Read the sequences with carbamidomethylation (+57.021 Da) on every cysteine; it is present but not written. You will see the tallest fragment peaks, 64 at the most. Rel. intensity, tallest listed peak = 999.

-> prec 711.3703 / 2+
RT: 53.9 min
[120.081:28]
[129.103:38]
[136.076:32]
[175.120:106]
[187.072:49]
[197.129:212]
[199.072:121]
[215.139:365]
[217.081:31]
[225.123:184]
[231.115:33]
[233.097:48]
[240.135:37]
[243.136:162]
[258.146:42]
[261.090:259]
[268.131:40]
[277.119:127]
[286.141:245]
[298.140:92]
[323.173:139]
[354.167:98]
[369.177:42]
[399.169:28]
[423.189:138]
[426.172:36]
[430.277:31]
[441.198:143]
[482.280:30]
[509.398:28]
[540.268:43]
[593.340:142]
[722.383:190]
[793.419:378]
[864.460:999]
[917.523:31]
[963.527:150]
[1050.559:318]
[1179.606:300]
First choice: EIESVAAEYAALR (99%)
Calculated mass: 1420.7198 Da | Mass error: +4.4 ppm | Bonds covered: 9 of 12 | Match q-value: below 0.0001 | Taxon: Brucella abortus | Neutral mass: 1420.726 Da
Fragment matches:
[120.081:28] "?"
[129.103:38] "?"
[136.076:32] "Imm-Y"
[175.120:106] "y1"
[187.072:49] "?"
[197.129:212] "?"
[199.072:121] "internal-ES-H2O"
[215.139:365] "a2"
[217.081:31] "internal-ES"
[225.123:184] "b2-H2O"
[231.115:33] "?"
[233.097:48] "?"
[240.135:37] "internal-SVA-H2O"
[243.136:162] "b2"
[258.146:42] "internal-SVA"
[261.090:259] "?"
[268.131:40] "?"
[277.119:127] "?"
[286.141:245] "?"
[298.140:92] "?"
[323.173:139] "?"
[354.167:98] "b3-H2O"
[369.177:42] "?"
[399.169:28] "?"
[423.189:138] "?"
[426.172:36] "?"
[430.277:31] "y4"
[441.198:143] "b4-H2O"
[482.280:30] "?"
[509.398:28] "?"
[540.268:43] "b5-H2O"
[593.340:142] "y5"
[722.383:190] "y6"
[793.419:378] "y7"
[864.460:999] "y8"
[917.523:31] "?"
[963.527:150] "y9"
[1050.559:318] "y10"
[1179.606:300] "y11"

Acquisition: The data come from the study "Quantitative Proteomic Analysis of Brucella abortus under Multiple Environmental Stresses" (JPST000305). Sampled organism(s): Brucella abortus. Recorded for this sample: strain: 104-M; material: cells. For digestion, trypsin was used. Tandem mass spectra were obtained on Q Exactive.